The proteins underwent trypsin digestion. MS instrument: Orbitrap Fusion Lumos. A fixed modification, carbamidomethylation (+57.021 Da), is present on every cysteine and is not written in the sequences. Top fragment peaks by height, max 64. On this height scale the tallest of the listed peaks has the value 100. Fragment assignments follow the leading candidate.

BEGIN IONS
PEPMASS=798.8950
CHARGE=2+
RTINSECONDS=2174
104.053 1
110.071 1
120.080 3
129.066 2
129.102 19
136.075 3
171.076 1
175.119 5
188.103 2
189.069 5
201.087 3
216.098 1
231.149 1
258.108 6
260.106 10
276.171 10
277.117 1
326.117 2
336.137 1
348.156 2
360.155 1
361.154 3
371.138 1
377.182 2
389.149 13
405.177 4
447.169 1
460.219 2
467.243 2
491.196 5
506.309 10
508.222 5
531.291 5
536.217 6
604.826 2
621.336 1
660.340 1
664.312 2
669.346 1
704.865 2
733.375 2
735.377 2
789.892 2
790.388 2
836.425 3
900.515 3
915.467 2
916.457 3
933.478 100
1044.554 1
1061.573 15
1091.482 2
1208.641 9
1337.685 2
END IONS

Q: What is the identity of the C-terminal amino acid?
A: R (arginine).

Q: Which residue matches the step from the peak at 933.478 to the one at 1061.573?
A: The match is lysine (K): gap 128.095, residue mass 128.095.

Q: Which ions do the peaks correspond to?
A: [(104.053, "Imm-M"), (120.080, "Imm-F"), (129.066, "internal GA"), (175.119, "y1"), (188.103, "internal TN-28"), (189.069, "b2"), (201.087, "internal AE"), (216.098, "internal TN"), (258.108, "internal GAE"), (260.106, "b3"), (276.171, "internal FK"), (277.117, "internal EF"), (348.156, "internal AEF"), (361.154, "a4"), (371.138, "b4-18"), (389.149, "b4"), (405.177, "internal GAEF"), (467.243, "y8^2"), (506.309, "y4"), (508.222, "a5"), (531.291, "y9^2"), (536.217, "b5"), (604.826, "y10^2"), (621.336, "y5"), (660.340, "y11-18^2"), (664.312, "b6"), (669.346, "y11^2"), (704.865, "y12^2"), (733.375, "y13^2"), (735.377, "y6"), (789.892, "parent-18^2"), (790.388, "parent-17^2"), (836.425, "y7"), (915.467, "y8-18"), (916.457, "y8-17"), (933.478, "y8"), (1044.554, "y9-17"), (1061.573, "y9"), (1091.482, "b10"), (1208.641, "y10"), (1337.685, "y11")]

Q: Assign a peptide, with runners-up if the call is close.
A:
1. MGAEFKPTNDFALR: near certain